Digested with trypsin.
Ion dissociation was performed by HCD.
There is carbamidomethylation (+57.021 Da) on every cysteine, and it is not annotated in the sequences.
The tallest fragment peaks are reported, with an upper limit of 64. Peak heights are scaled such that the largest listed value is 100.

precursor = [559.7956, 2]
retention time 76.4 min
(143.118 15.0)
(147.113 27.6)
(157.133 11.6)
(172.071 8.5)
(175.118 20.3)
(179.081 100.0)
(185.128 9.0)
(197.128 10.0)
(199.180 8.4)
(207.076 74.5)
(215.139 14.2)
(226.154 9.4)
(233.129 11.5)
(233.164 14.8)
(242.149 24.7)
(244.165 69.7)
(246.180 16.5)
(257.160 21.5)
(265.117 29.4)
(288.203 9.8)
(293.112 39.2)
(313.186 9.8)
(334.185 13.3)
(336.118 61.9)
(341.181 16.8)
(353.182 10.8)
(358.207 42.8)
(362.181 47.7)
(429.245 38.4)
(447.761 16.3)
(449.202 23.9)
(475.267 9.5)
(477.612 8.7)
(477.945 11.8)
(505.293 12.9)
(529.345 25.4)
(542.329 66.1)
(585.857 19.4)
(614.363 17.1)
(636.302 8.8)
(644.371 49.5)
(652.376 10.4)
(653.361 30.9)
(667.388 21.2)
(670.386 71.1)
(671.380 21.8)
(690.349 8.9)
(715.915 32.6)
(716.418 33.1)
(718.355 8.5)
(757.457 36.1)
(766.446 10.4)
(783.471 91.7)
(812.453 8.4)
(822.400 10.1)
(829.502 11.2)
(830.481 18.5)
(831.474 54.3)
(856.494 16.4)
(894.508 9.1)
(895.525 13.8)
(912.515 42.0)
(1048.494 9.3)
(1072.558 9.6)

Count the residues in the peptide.
9 residues.

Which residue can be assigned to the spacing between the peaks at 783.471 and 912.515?
The difference is 129.044, which corresponds to glutamate (E), residue mass 129.043.

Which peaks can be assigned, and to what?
{"y1 +K": 147.113, "y2 +P": 244.165, "y3 +N": 358.207, "y4 +A": 429.245, "y5 +L": 542.329, "y6 +Q": 670.386, "y7 +L": 783.471, "y8 +E": 912.515, "b1 +(carb)-Y": 207.076, "b2 +E": 336.118, "b3 +L": 449.202, "b5 +QL": 690.349, "y2-H2O": 226.154, "y3-NH3": 341.181, "y6-NH3": 653.361, "y7-NH3": 766.446, "y8-H2O": 894.508, "a1": 179.081, "LA-CO internal": 157.133, "LA internal": 185.128, "LQ internal": 242.149, "QLA internal": 313.186}

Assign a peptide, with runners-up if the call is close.
(carb)-YELQLANPK [secure]

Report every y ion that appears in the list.
y1, y2, y3, y4, y5, y6, y7 and y8.

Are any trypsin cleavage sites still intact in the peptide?
Zero.

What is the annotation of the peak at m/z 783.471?
The ion y7 accounts for m/z 783.471: the last 7 residues (LQLANPK), charge 1+.

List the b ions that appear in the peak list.
b1, b2, b3 and b5.